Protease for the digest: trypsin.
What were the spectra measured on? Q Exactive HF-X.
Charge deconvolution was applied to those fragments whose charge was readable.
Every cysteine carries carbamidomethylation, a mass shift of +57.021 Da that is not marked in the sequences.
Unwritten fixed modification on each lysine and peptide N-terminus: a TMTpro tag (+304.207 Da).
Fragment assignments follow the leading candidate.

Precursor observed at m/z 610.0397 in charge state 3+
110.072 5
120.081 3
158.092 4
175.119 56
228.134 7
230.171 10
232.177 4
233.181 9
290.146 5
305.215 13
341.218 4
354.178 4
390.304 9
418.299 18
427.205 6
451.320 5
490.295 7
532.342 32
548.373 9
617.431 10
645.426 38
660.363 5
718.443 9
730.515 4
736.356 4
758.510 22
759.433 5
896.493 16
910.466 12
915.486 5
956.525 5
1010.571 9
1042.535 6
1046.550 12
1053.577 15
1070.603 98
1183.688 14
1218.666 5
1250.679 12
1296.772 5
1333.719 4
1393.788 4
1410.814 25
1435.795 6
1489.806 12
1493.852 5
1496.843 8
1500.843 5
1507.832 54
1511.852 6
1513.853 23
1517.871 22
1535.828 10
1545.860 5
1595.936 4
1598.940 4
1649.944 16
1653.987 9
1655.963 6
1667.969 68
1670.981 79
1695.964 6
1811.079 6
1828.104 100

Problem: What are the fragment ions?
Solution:
- Imm-H, 110.07
- y1-NH3, 158.09
- y1, 175.12
- y2, 290.15
- intact tag, 305.22
- internal NLI, 341.22
- a1, 390.30
- b1, 418.30
- y3, 427.21
- b2, 532.34
- a3, 617.43
- b3, 645.43
- a4, 730.52
- b4, 758.51
- internal PNKHD, 896.49
- y5-NH3, 956.53
- y6-NH3, 1053.58
- y6, 1070.60
- y7, 1183.69
- y8, 1296.77
- y9-NH3, 1393.79
- y9, 1410.81
- b9, 1653.99
- precursor, 1828.10

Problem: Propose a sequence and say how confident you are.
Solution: INLIPNKHDR
Confidence: confident, 99%

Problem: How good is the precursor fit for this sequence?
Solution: The calculated m/z equals 610.0398; accordingly, the error equals -0.2 ppm.

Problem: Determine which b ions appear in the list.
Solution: b1, b2, b3, b4 and b9.

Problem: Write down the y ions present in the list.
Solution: y1, y2, y3, y6, y7, y8 and y9.

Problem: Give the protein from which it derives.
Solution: Heat shock protein HSP 90-alpha (HSP90AA1, A0A9F2WCM8), residues 77 to 86.